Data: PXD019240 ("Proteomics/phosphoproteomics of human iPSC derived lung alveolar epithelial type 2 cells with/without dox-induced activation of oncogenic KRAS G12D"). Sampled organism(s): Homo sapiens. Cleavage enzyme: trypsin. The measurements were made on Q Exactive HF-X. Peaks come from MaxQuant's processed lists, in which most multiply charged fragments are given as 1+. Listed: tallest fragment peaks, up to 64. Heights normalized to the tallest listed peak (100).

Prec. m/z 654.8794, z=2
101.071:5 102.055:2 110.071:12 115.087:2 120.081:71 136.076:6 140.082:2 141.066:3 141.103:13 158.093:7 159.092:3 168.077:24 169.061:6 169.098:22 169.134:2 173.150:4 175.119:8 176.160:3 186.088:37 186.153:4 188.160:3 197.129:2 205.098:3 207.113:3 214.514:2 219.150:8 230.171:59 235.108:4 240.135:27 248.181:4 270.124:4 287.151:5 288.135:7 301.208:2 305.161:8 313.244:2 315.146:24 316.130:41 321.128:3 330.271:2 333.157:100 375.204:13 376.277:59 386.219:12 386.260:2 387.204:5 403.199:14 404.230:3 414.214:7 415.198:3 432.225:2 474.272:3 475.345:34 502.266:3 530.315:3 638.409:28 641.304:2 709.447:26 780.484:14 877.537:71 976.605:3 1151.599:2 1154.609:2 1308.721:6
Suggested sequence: QGFVPAAYVK[TMT6plex] [99%]
PTMs: a TMT 6/10/11-plex tag on K10 | Chemical formula: C60[13C]4H98N13[15N]O15 | Theoretical neutral mass: 1307.7441 Da | Backbone bonds with an ion: 8 of 9 | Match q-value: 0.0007 | Organism: Homo sapiens
Matched peaks: 101.071 [a1] | 120.081 [imm. F] | 136.076 [imm. Y] | 141.103 [int PA-CO] | 158.093 [a2] | 168.077 [b2-H2O] | 169.061 [b2-NH3] | 169.098 [int PA] | 169.134 [int VP-CO] | 186.088 [b2] | 197.129 [int VP] | 205.098 [int GF] | 207.113 [int AY-CO] | 230.171 [whole tag] | 235.108 [int AY] | 240.135 [int PAA] | 305.161 [a3] | 315.146 [b3-H2O] | 316.130 [b3-NH3] | 333.157 [b3] | 376.277 [y1] | 403.199 [int PAAY] | 404.230 [a4] | 414.214 [b4-H2O] | 415.198 [b4-NH3] | 432.225 [b4] | 475.345 [y2] | 502.266 [int PAAYV] | 638.409 [y3] | 709.447 [y4] | 780.484 [y5] | 877.537 [y6] | 976.605 [y7]